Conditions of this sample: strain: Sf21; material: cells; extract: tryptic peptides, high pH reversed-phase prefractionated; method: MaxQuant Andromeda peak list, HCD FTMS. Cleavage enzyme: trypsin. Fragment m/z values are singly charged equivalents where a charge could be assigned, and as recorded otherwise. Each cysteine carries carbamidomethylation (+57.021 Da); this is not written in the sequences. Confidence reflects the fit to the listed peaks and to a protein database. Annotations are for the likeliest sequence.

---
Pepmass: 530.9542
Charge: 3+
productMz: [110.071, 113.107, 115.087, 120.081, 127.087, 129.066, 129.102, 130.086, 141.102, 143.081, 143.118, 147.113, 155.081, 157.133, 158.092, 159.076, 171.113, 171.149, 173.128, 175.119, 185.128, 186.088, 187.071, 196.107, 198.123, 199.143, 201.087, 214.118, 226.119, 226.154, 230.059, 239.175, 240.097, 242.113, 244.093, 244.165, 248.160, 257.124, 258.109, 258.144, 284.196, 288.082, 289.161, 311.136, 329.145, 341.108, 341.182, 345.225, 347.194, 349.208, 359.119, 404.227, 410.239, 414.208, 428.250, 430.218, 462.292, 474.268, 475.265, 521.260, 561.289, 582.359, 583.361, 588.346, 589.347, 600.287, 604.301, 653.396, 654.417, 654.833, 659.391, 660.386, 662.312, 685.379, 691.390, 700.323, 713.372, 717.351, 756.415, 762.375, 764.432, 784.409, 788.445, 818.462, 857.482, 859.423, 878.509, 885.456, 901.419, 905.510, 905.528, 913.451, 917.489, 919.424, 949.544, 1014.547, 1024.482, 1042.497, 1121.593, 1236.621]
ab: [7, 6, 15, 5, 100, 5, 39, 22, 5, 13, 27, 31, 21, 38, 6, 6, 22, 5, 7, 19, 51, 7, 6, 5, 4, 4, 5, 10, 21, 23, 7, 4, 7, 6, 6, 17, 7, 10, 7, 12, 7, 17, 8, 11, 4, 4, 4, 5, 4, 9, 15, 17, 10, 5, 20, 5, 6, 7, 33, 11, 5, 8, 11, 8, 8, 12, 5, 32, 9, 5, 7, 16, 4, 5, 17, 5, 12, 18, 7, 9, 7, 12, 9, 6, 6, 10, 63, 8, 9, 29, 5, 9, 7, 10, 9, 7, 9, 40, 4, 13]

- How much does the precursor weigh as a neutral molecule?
  1589.841 Da, obtained as 3 × (m/z − 1.00728).

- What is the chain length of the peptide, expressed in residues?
  The peptide has 16 residues.

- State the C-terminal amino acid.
  Lysine, i.e. K.

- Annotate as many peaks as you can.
  129.10	y(1)-18
130.09	y(1)-17
147.11	y(1)
157.13	a(2)
185.13	b(2)
226.15	y(2)-18
244.09	ADG internal
244.17	y(2)
284.20	b(3)
288.08	DGD internal
359.12	ADGD internal
410.24	y(4)-18
428.25	y(4)
653.40	y(6)
764.43	y(7)-17
878.51	y(8)
949.54	y(9)
1121.59	y(11)
1236.62	y(12)

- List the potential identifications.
  IAVADGDAPQPKPSPK, confident

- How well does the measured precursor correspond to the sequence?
  Using the theoretical m/z of 530.9544, one obtains an error of -0.3 ppm.

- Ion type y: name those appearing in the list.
  y1, y2, y4, y6, y8, y9, y11 and y12.